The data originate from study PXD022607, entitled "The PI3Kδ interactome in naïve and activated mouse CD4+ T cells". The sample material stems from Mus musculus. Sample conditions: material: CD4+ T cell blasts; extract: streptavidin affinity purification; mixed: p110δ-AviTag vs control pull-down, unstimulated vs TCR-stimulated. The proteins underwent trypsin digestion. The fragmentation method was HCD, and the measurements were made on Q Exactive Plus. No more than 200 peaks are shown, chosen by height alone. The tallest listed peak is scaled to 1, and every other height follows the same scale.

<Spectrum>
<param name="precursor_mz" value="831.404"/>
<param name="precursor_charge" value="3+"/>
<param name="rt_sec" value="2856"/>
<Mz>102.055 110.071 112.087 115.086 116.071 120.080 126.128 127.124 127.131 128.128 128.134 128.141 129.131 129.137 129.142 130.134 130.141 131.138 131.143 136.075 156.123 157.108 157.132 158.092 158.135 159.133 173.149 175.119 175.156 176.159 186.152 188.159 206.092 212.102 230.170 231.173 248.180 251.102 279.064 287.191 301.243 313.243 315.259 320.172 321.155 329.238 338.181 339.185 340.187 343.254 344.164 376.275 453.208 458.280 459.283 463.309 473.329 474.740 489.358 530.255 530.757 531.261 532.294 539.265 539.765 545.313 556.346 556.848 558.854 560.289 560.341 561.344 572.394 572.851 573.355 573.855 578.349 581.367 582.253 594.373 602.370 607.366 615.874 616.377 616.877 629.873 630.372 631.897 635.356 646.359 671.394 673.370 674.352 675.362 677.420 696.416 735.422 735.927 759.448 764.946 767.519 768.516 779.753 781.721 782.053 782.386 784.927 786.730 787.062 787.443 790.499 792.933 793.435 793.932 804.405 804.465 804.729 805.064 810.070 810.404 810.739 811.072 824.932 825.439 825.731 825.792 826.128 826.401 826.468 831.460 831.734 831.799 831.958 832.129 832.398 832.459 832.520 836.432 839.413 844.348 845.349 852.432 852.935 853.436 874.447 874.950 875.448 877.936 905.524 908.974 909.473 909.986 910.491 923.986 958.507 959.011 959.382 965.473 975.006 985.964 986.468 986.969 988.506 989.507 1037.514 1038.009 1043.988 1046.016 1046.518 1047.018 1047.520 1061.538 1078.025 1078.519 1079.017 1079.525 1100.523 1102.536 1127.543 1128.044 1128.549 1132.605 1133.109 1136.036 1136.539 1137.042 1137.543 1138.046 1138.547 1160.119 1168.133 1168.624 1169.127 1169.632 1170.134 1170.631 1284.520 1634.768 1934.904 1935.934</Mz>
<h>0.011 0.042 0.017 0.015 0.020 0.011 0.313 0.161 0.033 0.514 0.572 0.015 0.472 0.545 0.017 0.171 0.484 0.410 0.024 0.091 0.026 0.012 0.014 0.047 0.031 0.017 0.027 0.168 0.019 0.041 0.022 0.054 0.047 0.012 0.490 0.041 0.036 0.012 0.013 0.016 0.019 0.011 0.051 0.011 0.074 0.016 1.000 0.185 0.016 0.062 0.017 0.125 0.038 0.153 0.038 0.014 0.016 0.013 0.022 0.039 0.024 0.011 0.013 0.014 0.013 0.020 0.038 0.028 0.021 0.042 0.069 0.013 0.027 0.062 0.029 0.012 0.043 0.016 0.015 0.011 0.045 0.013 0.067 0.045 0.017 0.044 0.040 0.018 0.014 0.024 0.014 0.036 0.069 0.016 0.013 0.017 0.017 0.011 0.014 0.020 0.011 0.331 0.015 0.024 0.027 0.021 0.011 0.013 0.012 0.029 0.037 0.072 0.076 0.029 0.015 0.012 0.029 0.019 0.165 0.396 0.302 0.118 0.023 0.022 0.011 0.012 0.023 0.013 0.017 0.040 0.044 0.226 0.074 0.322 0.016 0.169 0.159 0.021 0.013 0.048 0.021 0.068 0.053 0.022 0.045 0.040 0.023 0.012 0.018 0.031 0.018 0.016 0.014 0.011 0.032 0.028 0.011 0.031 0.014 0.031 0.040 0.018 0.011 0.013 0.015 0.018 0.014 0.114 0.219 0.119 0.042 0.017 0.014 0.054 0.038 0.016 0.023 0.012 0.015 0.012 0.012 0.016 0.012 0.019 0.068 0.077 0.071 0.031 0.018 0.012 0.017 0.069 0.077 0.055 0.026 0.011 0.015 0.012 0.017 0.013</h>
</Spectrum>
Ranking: {"[TMT6plex]-LDSELK[TMT6plex]NM[Oxidation]QDM[Dioxidation]VEDYR": "good"}
Mods: a TMT 6/10/11-plex tag on the N-terminus, a TMT 6/10/11-plex tag on K6, oxidation on M8 and dioxidation on M11; Intensity explained: 59%; Bonds covered: 13 of 15; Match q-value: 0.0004; Observed mass: 2491.190 Da; Order not fixed by the main ion series: M8-Q9, M11-V12
What each peak is:
m/z 175.119: y1
m/z 338.181: y2
m/z 453.208: y3
m/z 582.253: y4
m/z 844.348: y6
m/z 959.382: y7
m/z 343.254: b1
m/z 458.280: b2
m/z 545.313: b3
m/z 674.352: b4
m/z 787.443: b5
m/z 572.851: b6^2
m/z 629.873: b7^2
m/z 824.932: b10^2
m/z 1078.025: b14^2
m/z 157.108: y1-H2O
m/z 158.092: y1-NH3
m/z 320.172: y2-H2O
m/z 321.155: y2-NH3
m/z 1284.520: y10-CH4SO
m/z 315.259: a1
m/z 646.359: a4
m/z 759.448: a5
m/z 810.070: prec-CH4SO^3
m/z 825.731: prec-NH3^3
m/z 102.055: imm E
m/z 112.087: imm R-NH3
m/z 136.075: imm Y
m/z 230.170: tag ion
m/z 126.128: reporter
m/z 127.124: reporter
m/z 127.131: reporter
m/z 128.128: reporter
m/z 128.134: reporter
m/z 128.141: reporter
m/z 129.131: reporter
m/z 129.137: reporter
m/z 129.142: reporter
m/z 130.134: reporter
m/z 130.141: reporter
m/z 131.138: reporter
m/z 131.143: reporter
m/z 231.173: tag ion M+1
m/z 339.185: y2 M+1
m/z 340.187: y2 M+2
m/z 459.283: b2 M+1
m/z 573.355: b6^2 M+1
m/z 573.855: b6^2 M+2
m/z 630.372: b7^2 M+1
m/z 675.362: b4 M+1
m/z 810.404: prec-CH4SO^3 M+1
m/z 810.739: prec-CH4SO^3 M+2
m/z 811.072: prec-CH4SO^3 M+3
m/z 825.439: b10^2 M+1
m/z 845.349: y6 M+1